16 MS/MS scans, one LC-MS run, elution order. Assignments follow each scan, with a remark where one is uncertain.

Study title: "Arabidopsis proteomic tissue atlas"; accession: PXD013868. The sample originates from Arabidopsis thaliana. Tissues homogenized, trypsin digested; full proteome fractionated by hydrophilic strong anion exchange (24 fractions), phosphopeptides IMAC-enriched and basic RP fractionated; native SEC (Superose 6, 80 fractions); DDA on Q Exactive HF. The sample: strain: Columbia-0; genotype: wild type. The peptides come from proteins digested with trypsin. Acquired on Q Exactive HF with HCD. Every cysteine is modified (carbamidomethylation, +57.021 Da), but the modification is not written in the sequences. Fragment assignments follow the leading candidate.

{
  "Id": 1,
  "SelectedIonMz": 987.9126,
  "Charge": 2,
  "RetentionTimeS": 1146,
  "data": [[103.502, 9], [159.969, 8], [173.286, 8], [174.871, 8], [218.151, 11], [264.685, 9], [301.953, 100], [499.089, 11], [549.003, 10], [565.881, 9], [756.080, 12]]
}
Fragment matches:
218.151  y2
Proposed sequence: YECSECNFTVHLGCAK [55%]

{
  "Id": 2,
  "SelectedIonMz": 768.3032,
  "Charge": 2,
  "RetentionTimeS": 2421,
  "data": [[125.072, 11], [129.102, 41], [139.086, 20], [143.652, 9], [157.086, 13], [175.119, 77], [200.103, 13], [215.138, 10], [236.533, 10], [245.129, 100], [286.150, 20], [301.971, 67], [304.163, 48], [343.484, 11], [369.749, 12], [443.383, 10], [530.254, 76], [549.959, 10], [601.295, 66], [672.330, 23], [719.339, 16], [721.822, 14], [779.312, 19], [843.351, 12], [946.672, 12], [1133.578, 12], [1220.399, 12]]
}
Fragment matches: none made
Proposed sequence: KVSYFSDESDDED [60%]

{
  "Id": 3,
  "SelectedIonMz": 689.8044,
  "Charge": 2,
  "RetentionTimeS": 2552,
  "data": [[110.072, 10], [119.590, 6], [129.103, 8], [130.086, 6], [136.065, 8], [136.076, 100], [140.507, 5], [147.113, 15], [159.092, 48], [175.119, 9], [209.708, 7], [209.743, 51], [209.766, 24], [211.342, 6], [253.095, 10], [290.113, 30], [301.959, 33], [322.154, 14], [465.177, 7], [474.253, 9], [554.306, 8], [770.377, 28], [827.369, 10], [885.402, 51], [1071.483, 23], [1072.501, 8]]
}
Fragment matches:
136.076  Imm-Y
885.402  y8
159.092  Imm-W
290.113  b3-H2O
770.377  y7
1071.483  y9
147.113  y1
110.072  Imm-H
129.103  y1-H2O
554.306  y5
465.177  internal YWD
130.086  y1-NH3
Proposed sequence: GSYWDSEGNHVK [90%]

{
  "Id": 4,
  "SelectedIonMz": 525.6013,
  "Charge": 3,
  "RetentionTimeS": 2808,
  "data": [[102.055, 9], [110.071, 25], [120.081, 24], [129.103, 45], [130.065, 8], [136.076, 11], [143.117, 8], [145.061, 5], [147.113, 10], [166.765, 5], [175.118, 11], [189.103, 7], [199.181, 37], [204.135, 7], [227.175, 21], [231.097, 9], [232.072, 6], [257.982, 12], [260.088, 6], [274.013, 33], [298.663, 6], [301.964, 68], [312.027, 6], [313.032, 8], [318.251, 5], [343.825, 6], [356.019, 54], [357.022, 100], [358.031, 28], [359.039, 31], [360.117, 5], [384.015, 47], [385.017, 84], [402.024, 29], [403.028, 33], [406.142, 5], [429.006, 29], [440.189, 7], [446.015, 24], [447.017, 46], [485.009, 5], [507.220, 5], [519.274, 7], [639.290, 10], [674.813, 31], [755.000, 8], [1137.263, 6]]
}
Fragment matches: none made
Proposed sequence: unassigned

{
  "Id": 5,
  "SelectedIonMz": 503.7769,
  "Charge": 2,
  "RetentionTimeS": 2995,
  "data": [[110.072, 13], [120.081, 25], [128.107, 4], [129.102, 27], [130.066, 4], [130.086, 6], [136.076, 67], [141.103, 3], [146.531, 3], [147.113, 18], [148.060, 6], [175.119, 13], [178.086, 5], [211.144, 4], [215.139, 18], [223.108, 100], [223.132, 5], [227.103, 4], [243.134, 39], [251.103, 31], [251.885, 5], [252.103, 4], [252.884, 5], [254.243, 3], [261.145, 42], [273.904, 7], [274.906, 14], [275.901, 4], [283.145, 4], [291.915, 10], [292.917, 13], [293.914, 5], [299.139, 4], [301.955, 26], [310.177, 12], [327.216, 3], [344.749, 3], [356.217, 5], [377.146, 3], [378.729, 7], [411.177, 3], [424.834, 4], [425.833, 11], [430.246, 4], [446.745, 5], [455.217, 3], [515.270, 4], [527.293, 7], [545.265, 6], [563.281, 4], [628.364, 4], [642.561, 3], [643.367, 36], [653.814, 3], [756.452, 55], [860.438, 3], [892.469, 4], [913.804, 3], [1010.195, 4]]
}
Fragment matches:
223.108  a2
136.076  Imm-Y
756.452  y6
643.367  y5
251.103  b2
129.102  y1-H2O
147.113  y1
378.729  y6(2+)
130.086  y1-NH3
430.246  y3
327.216  internal LGR
860.438  b7
Proposed sequence: SYLGRPWK [45%]

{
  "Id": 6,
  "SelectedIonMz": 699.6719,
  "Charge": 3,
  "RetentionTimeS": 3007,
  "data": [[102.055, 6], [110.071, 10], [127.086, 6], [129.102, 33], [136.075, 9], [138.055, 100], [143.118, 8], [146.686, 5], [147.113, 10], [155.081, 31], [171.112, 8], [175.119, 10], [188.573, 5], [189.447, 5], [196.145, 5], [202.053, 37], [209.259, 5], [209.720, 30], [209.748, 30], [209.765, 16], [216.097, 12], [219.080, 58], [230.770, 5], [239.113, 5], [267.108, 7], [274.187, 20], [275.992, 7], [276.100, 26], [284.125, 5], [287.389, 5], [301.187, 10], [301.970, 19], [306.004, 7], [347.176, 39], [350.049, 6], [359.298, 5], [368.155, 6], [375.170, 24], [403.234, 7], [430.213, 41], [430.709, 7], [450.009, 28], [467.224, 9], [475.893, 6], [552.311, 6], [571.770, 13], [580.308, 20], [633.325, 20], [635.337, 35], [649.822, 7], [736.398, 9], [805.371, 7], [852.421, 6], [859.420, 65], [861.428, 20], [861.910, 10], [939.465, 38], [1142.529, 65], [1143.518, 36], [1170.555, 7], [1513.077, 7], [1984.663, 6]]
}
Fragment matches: none made
Proposed sequence: unassigned
Part of the spectrum fits: AM[Oxidation]GVIVTHEPGEPETEEVR, 3+, precursor 699.34. Ions: y1 175.119, b2 219.080, y2 274.187, b3 276.100, b4 375.170, y5 633.325, y7 859.420, y10 1142.529

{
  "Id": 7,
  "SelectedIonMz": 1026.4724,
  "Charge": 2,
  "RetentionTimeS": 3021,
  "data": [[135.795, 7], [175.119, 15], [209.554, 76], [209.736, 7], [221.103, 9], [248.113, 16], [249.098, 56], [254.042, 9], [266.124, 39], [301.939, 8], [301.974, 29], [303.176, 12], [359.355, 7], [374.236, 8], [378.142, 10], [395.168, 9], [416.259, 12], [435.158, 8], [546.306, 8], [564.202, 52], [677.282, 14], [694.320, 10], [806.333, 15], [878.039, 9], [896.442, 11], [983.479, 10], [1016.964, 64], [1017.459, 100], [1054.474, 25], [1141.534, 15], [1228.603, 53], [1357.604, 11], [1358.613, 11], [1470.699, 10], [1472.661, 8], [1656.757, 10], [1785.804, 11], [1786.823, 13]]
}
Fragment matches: none made
Proposed sequence: no peptide assigned

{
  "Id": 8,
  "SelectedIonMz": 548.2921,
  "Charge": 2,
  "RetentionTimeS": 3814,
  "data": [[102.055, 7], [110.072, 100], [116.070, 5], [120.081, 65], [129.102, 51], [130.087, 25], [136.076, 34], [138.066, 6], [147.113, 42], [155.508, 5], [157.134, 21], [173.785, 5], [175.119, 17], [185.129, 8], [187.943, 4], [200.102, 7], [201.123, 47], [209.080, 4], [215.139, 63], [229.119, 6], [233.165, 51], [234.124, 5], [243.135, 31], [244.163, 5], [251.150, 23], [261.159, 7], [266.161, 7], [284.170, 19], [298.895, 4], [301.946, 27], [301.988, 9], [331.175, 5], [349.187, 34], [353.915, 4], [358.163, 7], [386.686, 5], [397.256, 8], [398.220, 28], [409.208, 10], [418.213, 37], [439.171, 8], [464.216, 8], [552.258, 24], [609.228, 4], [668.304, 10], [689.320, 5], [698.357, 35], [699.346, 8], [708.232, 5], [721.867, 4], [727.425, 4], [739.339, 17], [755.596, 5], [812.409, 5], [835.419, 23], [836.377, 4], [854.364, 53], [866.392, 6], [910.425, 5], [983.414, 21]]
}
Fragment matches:
110.072  Imm-H
120.081  Imm-F
233.165  a2
129.102  y1-H2O
201.123  internal DL-CO
147.113  y1
418.213  y6(2+)
698.357  y5
398.220  b3
130.087  y1-NH3
552.258  internal LHWD
251.150  internal LH
835.419  y6
284.170  y2
409.208  y6-H2O(2+)
397.256  y3
439.171  internal HWD
266.161  y2-H2O
261.159  b2
229.119  internal DL
812.409  b6
Proposed sequence: FLHWDLHK [75%]

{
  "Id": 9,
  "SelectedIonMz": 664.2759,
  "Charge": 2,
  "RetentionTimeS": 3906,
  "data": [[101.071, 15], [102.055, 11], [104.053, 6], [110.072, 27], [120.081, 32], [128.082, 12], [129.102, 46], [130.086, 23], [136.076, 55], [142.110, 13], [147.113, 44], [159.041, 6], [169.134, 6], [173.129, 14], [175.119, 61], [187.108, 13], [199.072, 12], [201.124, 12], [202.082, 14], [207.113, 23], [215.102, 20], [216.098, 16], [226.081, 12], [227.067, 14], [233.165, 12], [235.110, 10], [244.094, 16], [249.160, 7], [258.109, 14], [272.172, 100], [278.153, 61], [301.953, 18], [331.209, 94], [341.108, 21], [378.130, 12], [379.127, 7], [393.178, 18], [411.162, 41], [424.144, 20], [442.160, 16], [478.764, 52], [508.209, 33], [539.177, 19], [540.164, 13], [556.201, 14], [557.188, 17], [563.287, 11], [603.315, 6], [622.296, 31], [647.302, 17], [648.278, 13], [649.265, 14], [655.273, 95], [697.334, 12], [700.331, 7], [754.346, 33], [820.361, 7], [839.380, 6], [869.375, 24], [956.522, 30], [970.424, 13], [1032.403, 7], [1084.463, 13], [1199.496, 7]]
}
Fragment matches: none made
Proposed sequence: no peptide assigned

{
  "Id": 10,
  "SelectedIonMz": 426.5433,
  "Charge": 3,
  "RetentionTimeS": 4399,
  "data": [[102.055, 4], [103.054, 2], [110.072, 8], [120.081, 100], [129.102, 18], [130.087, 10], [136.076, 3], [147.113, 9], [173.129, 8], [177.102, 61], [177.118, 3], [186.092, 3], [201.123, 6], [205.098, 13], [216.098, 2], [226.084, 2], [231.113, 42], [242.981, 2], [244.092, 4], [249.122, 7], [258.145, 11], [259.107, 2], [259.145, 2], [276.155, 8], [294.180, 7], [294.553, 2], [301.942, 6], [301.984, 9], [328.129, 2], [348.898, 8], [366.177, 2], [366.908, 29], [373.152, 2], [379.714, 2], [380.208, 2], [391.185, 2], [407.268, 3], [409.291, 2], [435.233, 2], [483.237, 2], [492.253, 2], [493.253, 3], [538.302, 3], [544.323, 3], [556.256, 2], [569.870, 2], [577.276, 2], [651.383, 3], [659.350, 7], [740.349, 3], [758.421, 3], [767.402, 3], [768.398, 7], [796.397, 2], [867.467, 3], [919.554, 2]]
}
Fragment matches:
120.081  Imm-F
129.102  y1-H2O
130.087  y1-NH3
147.113  y1
110.072  Imm-H
294.180  y2
659.350  y5
249.122  a2
102.055  a1
407.268  y3
544.323  y4
758.421  y6
259.107  b2-H2O
492.253  y8-H2O(2+)
379.714  y6(2+)
435.233  y7-H2O(2+)
366.177  internal DHL
373.152  b3-H2O
Proposed sequence: EFNEVDHLFK [98%]

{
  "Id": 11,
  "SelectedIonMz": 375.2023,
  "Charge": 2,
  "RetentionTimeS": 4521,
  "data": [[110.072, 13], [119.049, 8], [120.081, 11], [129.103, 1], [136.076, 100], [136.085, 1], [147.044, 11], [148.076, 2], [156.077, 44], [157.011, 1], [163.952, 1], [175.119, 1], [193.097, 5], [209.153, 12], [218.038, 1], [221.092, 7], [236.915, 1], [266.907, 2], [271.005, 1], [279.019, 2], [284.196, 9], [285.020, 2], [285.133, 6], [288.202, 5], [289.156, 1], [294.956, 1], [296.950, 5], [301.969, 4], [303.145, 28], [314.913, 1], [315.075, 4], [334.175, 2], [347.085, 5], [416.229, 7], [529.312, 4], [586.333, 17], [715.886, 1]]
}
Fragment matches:
136.076  Imm-Y
586.333  y6
221.092  b2
416.229  y4
193.097  a2
529.312  y5
334.175  b3
175.119  y1
Proposed sequence: YGISPGR [60%]

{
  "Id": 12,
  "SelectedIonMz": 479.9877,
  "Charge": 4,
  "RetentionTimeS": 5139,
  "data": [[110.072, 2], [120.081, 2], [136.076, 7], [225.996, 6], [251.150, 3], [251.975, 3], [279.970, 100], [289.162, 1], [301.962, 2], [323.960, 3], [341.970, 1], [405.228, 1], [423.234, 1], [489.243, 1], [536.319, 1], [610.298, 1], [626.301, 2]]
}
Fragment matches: none made
Proposed sequence: unknown

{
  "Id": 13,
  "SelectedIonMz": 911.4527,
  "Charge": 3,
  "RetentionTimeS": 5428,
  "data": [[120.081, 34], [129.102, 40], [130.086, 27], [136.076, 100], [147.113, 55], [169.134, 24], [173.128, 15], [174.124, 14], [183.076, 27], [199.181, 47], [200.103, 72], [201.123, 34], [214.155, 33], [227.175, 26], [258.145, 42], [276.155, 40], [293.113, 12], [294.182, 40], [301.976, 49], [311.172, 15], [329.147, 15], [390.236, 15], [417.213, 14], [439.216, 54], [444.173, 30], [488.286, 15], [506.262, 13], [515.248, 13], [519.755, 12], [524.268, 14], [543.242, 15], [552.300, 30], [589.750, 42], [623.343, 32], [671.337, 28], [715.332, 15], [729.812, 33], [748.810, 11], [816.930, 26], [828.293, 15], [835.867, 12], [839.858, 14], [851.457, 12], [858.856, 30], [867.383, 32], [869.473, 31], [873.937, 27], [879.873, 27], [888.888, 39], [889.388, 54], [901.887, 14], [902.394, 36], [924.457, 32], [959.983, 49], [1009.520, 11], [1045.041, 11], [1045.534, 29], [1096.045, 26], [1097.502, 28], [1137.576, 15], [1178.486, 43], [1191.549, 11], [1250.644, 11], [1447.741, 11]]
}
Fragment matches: none made
Proposed sequence: unknown

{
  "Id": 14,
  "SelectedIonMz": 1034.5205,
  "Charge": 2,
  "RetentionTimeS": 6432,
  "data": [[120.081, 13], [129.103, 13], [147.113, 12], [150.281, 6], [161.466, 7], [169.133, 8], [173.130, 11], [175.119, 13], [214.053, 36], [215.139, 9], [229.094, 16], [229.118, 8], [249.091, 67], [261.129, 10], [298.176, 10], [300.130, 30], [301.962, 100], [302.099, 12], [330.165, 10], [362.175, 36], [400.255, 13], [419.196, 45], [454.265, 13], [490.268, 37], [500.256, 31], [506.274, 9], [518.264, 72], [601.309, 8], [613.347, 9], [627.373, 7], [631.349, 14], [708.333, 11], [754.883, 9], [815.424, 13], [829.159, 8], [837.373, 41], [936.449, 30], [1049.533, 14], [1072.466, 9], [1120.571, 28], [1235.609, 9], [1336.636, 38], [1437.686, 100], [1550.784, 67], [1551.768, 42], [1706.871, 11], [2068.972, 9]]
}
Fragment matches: none made
Proposed sequence: no reliable match

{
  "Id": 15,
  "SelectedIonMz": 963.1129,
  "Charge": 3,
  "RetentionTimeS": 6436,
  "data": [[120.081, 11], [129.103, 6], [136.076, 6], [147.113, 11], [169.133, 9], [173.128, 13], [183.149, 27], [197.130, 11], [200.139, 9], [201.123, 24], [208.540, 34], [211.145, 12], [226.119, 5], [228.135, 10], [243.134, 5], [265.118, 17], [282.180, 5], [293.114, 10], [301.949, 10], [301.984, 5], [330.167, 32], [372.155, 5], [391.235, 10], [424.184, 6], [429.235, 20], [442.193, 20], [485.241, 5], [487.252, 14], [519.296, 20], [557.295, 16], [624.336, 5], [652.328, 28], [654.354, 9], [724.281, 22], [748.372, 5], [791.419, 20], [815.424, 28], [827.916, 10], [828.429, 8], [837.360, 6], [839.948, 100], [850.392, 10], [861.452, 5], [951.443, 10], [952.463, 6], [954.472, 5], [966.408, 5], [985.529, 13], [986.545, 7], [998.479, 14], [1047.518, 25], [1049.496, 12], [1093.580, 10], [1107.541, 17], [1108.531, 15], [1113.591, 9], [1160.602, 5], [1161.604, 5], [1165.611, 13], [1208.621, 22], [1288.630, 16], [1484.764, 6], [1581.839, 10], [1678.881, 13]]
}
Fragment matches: none made
Proposed sequence: unknown

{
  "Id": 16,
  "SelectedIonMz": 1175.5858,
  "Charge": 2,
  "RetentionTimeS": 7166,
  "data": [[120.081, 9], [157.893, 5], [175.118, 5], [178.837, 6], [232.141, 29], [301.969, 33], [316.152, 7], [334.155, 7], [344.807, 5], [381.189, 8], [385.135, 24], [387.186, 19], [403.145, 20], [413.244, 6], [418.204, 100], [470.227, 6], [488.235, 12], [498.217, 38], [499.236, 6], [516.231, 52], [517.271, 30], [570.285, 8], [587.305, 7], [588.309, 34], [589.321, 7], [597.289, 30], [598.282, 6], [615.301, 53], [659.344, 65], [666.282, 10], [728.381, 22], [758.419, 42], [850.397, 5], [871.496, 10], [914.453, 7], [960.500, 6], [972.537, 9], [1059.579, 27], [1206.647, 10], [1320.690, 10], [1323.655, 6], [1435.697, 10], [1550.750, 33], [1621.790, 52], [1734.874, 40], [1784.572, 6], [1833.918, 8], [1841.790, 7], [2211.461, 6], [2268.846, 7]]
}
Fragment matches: none made
Proposed sequence: no peptide assigned